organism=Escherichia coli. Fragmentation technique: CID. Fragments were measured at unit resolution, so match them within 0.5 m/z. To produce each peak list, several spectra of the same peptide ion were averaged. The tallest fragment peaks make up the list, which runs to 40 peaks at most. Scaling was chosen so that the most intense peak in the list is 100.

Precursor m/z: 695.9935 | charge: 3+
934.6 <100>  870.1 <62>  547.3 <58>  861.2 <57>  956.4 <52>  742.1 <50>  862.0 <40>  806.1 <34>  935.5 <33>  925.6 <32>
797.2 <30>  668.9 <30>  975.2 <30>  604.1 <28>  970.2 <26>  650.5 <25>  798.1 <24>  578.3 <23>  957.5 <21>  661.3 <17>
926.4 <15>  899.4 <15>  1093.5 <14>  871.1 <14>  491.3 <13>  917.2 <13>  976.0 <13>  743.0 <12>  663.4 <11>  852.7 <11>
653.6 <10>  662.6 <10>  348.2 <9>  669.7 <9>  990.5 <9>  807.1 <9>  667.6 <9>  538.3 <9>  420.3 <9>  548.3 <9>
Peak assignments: [(420.3, "y4"), (491.3, "y5"), (578.3, "y6"), (899.4, "y9"), (1093.5, "y11"), (547.3, "y11^2"), (742.1, "y14^2"), (806.1, "y15^2"), (870.1, "y16^2"), (934.6, "y17^2"), (970.2, "y18^2"), (348.2, "b3"), (661.3, "y7-H2O"), (925.6, "y17-H2O^2"), (604.1, "y12^2 or b5"), (956.4, "y10 or b18^2")]
Likeliest peptide: M[Oxidation]AEQQLYIHGGYTSATSGR (firm)
Formula: C88H136N26O31S | Theoretical neutral mass: 2084.9586 Da | Protein match: Betaine aldehyde dehydrogenase (betB, P17445) | Location: 4-22 | Protein's organism: Escherichia coli | Residues the ladder does not order: L6-I8, H9-G10, G11-T13, T16-R19